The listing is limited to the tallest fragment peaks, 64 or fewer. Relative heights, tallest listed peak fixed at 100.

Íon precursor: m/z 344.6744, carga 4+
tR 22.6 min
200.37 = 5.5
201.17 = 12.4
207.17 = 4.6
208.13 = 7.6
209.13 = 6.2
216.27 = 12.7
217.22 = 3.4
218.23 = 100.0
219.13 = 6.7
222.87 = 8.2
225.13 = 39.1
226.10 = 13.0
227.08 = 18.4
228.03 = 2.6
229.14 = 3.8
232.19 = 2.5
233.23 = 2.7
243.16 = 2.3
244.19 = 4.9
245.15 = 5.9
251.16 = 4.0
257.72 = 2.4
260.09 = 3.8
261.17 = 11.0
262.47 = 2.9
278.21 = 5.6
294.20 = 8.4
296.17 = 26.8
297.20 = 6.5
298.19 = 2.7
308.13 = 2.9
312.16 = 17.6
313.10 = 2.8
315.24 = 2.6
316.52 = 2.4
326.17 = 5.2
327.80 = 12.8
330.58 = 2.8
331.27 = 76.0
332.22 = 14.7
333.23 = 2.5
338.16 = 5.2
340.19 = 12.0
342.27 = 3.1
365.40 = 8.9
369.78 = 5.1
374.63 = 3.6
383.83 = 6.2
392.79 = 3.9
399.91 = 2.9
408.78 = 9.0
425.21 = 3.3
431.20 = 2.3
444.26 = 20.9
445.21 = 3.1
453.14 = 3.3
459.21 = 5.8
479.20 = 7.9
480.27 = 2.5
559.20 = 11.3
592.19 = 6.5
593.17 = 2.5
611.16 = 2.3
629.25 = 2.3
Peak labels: y2+ 261.17, y3+ 332.22, y4+ 479.20, y6++ 365.40, y7++ 408.78, b2+ 225.13, b3+ 296.17, b4+ 459.21, parent-H2O++++ 340.19, y4+ isotope 480.27
Peptide: SHAYTSHLFANK
Match probability: 0.99
Calculated monoisotopic mass: 1374.6680 Da
Explained intensity: 22%
Bond coverage: 8 of 11
Source protein: Large ribosomal subunit protein bL35 (rpmI, P55874)
Protein positions: 25-36
Measured neutral mass: 1374.668 Da

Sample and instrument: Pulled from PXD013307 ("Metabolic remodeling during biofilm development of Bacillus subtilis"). Biological source: Bacillus subtilis subsp. subtilis NCIB 3610 = ATCC 6051 = DSM 10. Recorded for this sample: strain: NCIB 3610; material: pellicle biofilm cells; time: 32 h. The protease used was trypsin. Which fragmentation method? HCD. Fragment masses are of low resolution, good to about 0.5 m/z.